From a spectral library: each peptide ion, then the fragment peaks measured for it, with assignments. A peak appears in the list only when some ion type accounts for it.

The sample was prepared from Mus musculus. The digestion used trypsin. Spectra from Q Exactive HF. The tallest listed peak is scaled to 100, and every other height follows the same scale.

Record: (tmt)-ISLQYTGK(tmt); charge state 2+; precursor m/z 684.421
	1025.585 11 (y7)
	992.566 2 (b7)
	938.556 4 (y6)
	935.543 3 (b6)
	834.492 6 (b5)
	825.469 7 (y5)
	808.442 6 (y5-NH3)
	806.503 4 (a5)
	697.409 18 (y4)
	671.430 22 (b4)
	643.434 7 (a4)
	543.371 14 (b3)
	534.346 19 (y3)
	525.361 3 (b3-H2O)
	515.376 10 (a3)
	433.298 17 (y2)
	430.287 26 (b2)
	412.276 3 (b2-H2O)
	402.292 3 (a2)
	376.276 9 (y1)
	343.255 22 (b1)
	329.182 2 (int SLQ)
	315.260 24 (a1)
	242.150 2 (int LQ)
	230.171 100 (intact tag)
	201.124 2 (int SL)
	173.129 3 (int SL-CO)
	136.076 2 (imm Y)
	101.072 4 (imm Q)
Match confidence: 0.99

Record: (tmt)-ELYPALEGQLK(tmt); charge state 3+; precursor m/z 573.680
	916.538 6 (b6)
	888.542 3 (a6)
	803.450 53 (b5)
	786.456 2 (y5-NH3)
	785.471 3 (y5-H2O)
	775.457 12 (a5)
	732.411 12 (b4)
	674.440 21 (y4)
	657.413 4 (y4-NH3)
	635.361 100 (b3)
	617.419 6 (y3)
	607.366 15 (a3)
	600.392 4 (y3-NH3)
	489.360 42 (y2)
	472.297 52 (b2)
	444.302 10 (a2)
	411.224 2 (int PALE)
	376.276 72 (y1)
	359.250 1 (y1-NH3)
	359.213 28 (b1)
	331.218 6 (a1)
	282.182 3 (int PAL)
	243.134 8 (int LE)
	230.170 31 (intact tag)
	215.140 8 (int LE-CO)
	186.088 10 (int GQ)
	169.097 8 (int PA)
	141.102 4 (int PA-CO)
	136.076 12 (imm Y)
	102.056 11 (imm E)
	101.072 6 (imm Q)
Match confidence: 0.99